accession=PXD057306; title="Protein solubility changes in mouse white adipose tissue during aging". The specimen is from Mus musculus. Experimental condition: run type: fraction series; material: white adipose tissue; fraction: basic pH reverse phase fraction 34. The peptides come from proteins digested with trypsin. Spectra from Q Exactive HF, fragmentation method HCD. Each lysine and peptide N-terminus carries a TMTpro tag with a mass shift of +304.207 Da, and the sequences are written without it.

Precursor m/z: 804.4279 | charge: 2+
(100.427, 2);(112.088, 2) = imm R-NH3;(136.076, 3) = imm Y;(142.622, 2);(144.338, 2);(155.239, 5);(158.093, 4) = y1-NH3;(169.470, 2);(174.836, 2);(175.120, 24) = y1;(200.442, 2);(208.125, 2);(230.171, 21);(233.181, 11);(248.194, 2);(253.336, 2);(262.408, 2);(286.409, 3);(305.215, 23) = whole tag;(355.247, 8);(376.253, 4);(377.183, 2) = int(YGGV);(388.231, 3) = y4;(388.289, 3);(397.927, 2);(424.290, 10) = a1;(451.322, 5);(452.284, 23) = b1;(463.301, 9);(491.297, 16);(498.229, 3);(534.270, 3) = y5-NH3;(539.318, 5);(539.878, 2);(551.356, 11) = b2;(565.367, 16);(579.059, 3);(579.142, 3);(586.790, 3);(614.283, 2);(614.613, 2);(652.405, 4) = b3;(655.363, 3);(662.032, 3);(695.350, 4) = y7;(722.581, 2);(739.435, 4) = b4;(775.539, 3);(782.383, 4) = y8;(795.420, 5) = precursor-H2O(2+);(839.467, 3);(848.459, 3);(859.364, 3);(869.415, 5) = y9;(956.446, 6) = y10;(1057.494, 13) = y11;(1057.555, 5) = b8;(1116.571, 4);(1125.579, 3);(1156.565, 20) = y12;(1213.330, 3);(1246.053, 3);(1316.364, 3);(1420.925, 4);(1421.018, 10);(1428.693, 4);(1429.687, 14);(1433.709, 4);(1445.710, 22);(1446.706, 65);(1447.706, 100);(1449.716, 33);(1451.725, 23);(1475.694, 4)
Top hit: FVTSSSGSYGGVR, probability 0.99
Mods: only the fixed ones; Chemical formula: C64[13C]7H111N17[15N]2O23; Intensity explained: 28%; Backbone bonds with an ion: 9 of 12; Protein's organism: Mus musculus; Order not fixed by the main ion series: G7-S8, G10-V12